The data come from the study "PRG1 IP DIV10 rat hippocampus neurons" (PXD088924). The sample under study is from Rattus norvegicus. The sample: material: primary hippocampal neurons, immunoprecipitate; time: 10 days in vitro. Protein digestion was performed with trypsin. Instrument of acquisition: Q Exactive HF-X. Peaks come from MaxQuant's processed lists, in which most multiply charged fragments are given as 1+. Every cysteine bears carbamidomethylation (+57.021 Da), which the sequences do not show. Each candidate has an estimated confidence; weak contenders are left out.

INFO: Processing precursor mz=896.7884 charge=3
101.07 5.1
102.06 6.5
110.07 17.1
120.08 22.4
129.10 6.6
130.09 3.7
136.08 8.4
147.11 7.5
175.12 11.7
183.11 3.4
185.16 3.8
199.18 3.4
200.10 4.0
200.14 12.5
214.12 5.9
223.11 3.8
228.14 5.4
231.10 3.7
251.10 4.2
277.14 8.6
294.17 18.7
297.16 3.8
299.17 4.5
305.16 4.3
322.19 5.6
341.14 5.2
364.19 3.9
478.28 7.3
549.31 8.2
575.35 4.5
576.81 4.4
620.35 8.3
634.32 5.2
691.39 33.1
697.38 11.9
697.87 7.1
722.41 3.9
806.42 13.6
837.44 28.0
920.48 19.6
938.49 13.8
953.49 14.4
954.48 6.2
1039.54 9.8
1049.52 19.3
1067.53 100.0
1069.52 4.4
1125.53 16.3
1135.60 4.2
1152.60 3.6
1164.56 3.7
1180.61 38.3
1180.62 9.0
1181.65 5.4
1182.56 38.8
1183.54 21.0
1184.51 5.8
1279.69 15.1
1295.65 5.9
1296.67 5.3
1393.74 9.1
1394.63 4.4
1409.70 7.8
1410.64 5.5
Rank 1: HRPLAFDTELVNIGGDFDAAAGVFR - very high, 99%
Modifications: none
Calculated mass: 2687.3456 Da
Precursor error: -0.8 ppm
Share of listed intensity explained: 77%
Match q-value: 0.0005
Stretches of unproven order: H1-R2, P3-A5, G15-D16, G22-V23
Peak assignments:
101.07 5.1 [unknown]
102.06 6.5 [imm. E]
110.07 17.1 [imm. H]
120.08 22.4 [imm. F]
129.10 6.6 [unknown]
130.09 3.7 [unknown]
136.08 8.4 [unknown]
147.11 7.5 [unknown]
175.12 11.7 [y1]
183.11 3.4 [unknown]
185.16 3.8 [unknown]
199.18 3.4 [unknown]
200.10 4.0 [internal AAG]
200.14 12.5 [internal NI-CO]
214.12 5.9 [internal VN]
223.11 3.8 [unknown]
228.14 5.4 [internal NI]
231.10 3.7 [internal TE]
251.10 4.2 [unknown]
277.14 8.6 [b2-NH3]
294.17 18.7 [b2]
297.16 3.8 [unknown]
299.17 4.5 [internal AAGV]
305.16 4.3 [y2-NH3]
322.19 5.6 [y2]
341.14 5.2 [unknown]
364.19 3.9 [unknown]
478.28 7.3 [y4]
549.31 8.2 [y5]
575.35 4.5 [b5]
576.81 4.4 [unknown]
620.35 8.3 [y6]
634.32 5.2 [unknown]
691.39 33.1 [y7]
697.38 11.9 [unknown]
697.87 7.1 [unknown]
722.41 3.9 [b6]
806.42 13.6 [y8]
837.44 28.0 [b7]
920.48 19.6 [b8-H2O]
938.49 13.8 [b8]
953.49 14.4 [y9]
954.48 6.2 [unknown]
1039.54 9.8 [a9]
1049.52 19.3 [b9-H2O]
1067.53 100.0 [b9]
1069.52 4.4 [unknown]
1125.53 16.3 [y11]
1135.60 4.2 [unknown]
1152.60 3.6 [unknown]
1164.56 3.7 [y12-H2O]
1180.61 38.3 [b10]
1180.62 9.0 [unknown]
1181.65 5.4 [unknown]
1182.56 38.8 [y12]
1183.54 21.0 [unknown]
1184.51 5.8 [unknown]
1279.69 15.1 [b11]
1295.65 5.9 [y13]
1296.67 5.3 [unknown]
1393.74 9.1 [b12]
1394.63 4.4 [unknown]
1409.70 7.8 [y14]
1410.64 5.5 [unknown]